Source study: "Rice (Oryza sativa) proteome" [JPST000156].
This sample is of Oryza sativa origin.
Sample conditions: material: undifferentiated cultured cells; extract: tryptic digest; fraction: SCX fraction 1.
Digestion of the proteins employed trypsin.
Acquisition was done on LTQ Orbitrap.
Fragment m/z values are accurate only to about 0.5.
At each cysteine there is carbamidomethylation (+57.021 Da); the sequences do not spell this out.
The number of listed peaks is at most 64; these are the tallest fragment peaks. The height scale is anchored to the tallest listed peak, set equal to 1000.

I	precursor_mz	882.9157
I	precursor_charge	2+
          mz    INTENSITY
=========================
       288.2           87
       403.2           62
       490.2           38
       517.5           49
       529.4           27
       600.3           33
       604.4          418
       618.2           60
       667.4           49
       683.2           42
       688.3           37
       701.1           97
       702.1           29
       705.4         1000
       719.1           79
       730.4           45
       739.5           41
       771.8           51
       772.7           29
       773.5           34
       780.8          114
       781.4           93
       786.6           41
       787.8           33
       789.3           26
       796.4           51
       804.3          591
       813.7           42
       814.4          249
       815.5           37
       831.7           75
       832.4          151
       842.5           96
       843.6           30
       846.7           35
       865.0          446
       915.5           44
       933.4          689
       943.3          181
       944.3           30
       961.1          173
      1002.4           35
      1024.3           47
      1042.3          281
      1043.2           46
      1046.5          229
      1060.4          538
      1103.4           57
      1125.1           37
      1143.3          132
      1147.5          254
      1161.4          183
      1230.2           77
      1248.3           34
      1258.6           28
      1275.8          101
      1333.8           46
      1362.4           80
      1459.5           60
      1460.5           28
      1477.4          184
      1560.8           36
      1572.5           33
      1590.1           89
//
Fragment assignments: 288.2: y2 or b3 | 403.2: y3 | 490.2: b5 | 600.3: b6-H2O | 604.4: y5 | 618.2: b6 | 688.3: y6-NH3 | 701.1: b7-H2O | 705.4: y6 | 719.1: b7 | 739.5: y13²⁺ | 804.3: y7 | 814.4: b8-H2O | 815.5: b8-H2O iso1 | 832.4: b8 | 915.5: y8-H2O | 933.4: y8 | 943.3: b9-H2O | 961.1: b9 | 1042.3: b10-H2O | 1043.2: b10-H2O iso1 | 1046.5: y9 | 1060.4: b10 | 1147.5: y10 | 1161.4: b11 | 1248.3: b12 | 1258.6: y11-NH3 | 1275.8: y11 | 1362.4: b13 | 1477.4: b14 or y13 | 1572.5: b15-H2O
Top candidate: ATDSDQTLEVTSNDLR
Match confidence: 0.99
Other contenders: none close
PTMs: none; Monoisotopic mass: 1763.8174 Da; Share of listed intensity explained: 74%; Cleavages seen: 10 of 15; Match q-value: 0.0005; Source protein: DNA-directed RNA polymerase II (Os09g0110400, B9G242); Protein positions: 116-131; Taxon: Oryza sativa; Observed mass: 1763.817 Da; Order taken from the database: A1-D3, S4-D5, D14-R16